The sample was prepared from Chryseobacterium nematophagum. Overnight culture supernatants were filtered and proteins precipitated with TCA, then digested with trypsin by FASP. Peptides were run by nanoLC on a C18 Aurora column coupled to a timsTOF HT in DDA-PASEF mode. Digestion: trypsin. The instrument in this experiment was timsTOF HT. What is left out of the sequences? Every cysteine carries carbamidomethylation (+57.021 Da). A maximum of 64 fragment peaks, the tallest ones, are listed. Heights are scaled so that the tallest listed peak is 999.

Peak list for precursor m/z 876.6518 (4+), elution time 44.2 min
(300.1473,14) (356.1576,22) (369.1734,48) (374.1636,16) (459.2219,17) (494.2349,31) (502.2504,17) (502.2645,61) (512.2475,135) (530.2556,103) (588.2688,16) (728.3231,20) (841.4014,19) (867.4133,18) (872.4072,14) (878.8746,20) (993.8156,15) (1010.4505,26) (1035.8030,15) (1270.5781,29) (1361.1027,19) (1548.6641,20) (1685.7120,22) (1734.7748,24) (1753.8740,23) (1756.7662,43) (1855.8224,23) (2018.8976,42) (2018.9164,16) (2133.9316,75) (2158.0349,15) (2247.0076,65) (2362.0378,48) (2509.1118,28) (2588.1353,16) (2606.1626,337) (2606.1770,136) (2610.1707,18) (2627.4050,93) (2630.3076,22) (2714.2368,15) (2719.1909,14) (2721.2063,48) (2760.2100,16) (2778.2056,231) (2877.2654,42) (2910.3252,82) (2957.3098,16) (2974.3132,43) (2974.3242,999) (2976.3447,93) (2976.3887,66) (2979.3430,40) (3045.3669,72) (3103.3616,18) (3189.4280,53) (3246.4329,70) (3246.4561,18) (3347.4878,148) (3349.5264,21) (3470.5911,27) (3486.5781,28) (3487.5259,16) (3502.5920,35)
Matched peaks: [(1548.66, "y_13"), (1685.71, "y_14"), (1756.77, "y_15"), (878.87, "y_15(2+)"), (1855.82, "y_16"), (2018.90, "y_17"), (2133.93, "y_18"), (2247.01, "y_19"), (2362.04, "y_20"), (2509.11, "y_21"), (2606.16, "y_22"), (2721.21, "y_23"), (1361.10, "y_23(2+)"), (2778.21, "y_24"), (2877.27, "y_25"), (2974.32, "y_26"), (3045.37, "y_27"), (3189.43, "y_29"), (3246.43, "y_30"), (3347.49, "y_31"), (459.22, "b_6"), (530.26, "b_7"), (2588.14, "y_22-H2O"), (2760.21, "y_24-H2O"), (2910.33, "y_26-CH4SO"), (2957.31, "y_26-NH3"), (512.25, "b_7-H2O"), (502.26, "a_7"), (872.41, "parent-NH3(4+)"), (588.27, "int(PFDID)")]
Sequence: GVTGSGAPVGDPFDIDYVAHEM(ox)GHQ(deam)FGANHTFR 0.50 / GVTGSGAPVGDPFDIDYVAHEM(ox)GHQFGAN(deam)HTFR 0.35 / other 0.15
Precursor neutral mass: 3502.578 Da